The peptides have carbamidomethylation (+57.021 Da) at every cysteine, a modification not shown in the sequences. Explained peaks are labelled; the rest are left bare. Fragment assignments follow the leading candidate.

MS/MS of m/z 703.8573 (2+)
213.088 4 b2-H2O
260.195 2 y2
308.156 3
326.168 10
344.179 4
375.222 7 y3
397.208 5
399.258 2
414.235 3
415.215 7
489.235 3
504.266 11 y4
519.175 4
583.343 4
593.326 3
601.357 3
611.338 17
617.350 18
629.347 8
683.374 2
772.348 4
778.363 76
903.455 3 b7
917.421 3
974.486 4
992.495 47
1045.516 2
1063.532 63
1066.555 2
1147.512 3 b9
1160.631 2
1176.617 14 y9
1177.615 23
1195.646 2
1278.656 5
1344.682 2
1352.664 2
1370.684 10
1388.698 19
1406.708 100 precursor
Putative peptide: TETKDNK(+86.04)EDIK
Assignment confidence: very low
Neutral mass: 1405.700 Da

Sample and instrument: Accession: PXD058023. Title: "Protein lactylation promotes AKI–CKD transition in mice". Sample from Mus musculus. Sample details: material: kidney. Enzyme used for proteolysis: trypsin. Run on timsTOF Pro. Charge deconvolution was applied to those fragments whose charge was readable.